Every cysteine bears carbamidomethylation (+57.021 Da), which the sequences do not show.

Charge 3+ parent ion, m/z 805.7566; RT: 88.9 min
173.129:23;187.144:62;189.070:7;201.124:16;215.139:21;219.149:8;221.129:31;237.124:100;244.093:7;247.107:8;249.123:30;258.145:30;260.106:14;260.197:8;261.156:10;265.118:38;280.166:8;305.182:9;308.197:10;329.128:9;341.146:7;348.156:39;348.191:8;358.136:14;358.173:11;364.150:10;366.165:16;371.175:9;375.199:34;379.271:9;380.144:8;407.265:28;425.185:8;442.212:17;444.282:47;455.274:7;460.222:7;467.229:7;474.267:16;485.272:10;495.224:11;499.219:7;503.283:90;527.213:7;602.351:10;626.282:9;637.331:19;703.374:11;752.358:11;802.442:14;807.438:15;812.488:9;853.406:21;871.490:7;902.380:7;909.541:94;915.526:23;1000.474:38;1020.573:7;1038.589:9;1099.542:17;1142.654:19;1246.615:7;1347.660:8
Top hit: TLFSTHYHELTTLDQALPSLK
ID confidence: about even
Precursor neutral mass: 2414.248 Da
Fragment assignments: 187.144 (a2); 215.139 (b2); 260.197 (y2); 444.282 (y4); 871.490 (y8)
Probable co-eluting peptide: TYTFVFTDYVNNK [z=2] - 261.156 (y2); 265.118 (b2); 366.165 (b3); 375.199 (y3); 474.267 (y4); 637.331 (y5); 752.358 (y6); 853.406 (y7); 1000.474 (y8); 1099.542 (y9); 1246.615 (y10); 1347.660 (y11)

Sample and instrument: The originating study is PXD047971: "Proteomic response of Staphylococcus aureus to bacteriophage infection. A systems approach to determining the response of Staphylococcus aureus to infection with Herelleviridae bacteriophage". Sample source (organism): Staphylococcus aureus. Recorded for this sample: strain: SA191REV (sequence type 239); material: cells; medium: LB. Cleavage enzyme: trypsin. Mass spectrometer: Q Exactive HF.